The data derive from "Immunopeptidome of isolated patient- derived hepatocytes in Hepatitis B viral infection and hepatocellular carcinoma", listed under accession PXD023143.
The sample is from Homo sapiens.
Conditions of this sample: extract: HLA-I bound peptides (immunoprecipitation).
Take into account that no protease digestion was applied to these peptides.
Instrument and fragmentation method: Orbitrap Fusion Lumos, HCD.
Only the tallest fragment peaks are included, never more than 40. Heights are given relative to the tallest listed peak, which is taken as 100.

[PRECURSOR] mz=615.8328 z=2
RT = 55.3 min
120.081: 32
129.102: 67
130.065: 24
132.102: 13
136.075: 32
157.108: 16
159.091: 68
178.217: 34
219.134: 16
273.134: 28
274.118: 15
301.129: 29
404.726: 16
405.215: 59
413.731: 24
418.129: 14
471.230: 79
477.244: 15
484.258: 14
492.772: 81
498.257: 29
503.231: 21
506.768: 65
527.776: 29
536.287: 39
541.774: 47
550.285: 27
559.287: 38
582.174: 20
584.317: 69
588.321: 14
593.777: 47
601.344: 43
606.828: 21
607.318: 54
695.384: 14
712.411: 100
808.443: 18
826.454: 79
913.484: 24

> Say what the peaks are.
132.102 is y(1) +L; 219.134 is y(2) +S; 405.215 is y(3) +W; 471.230 is b(4); 584.317 is b(5) +L; 712.411 is b(6) +K; 826.454 is b(7) +N; 413.731 is b(7)(2+); 506.768 is b(8)(2+) +W; 550.285 is b(9)(2+) +S; 695.384 is b(6)-NH3; 808.443 is b(7)-H2O; 404.726 is b(7)-H2O(2+); 498.257 is b(8)-NH3(2+); 541.774 is b(9)-NH3(2+); 606.828 is precursor-H2O(2+); 607.318 is precursor-NH3(2+); 273.134 is int NW-CO; 274.118 is int WS; 301.129 is int NW; 159.091 is immonium W

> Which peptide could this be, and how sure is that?
1. RQADLKNWSL - 99%

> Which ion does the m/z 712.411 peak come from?
For m/z 712.411, the assignment is b(6): the first 6 residues (RQADLK), charge 1+.